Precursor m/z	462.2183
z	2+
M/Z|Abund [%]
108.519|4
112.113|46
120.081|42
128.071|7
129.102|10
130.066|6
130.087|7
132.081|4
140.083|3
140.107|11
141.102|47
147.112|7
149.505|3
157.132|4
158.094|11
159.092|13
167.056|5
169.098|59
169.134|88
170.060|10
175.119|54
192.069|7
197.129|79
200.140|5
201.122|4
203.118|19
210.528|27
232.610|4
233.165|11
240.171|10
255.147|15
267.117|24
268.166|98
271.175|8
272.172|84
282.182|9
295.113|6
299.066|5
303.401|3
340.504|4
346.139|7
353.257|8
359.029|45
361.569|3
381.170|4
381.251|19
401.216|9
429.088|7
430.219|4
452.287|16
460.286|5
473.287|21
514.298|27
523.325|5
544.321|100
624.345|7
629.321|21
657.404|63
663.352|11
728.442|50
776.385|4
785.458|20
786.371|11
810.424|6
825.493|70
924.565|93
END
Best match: M[+15.9949]FDIEPR - 99%
Formula: C40H62N10O13S
Theoretical neutral mass: 922.4219 Da
Precursor error: +0.2 ppm
Matched intensity: 21%
Bonds covered: 6 of 6
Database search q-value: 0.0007
Organism: Bacillus subtilis
Measured neutral mass: 922.422 Da
Fragment ions: y1 at 175.119, y2 at 272.172, y3 at 401.216, y4 at 514.298, y5 at 629.321, y6 at 776.385, b2 at 295.113, y1-NH3 at 158.094, y2-NH3 at 255.147, b3-CH4SO at 346.139, a2 at 267.117, precursor-CH4SO^2+ at 430.219, imm F at 120.081

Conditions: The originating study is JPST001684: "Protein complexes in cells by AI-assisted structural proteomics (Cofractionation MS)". Taxon: Bacillus subtilis subsp. subtilis str. 168. Peptides were generated by digestion with trypsin. MS instrument: Q Exactive.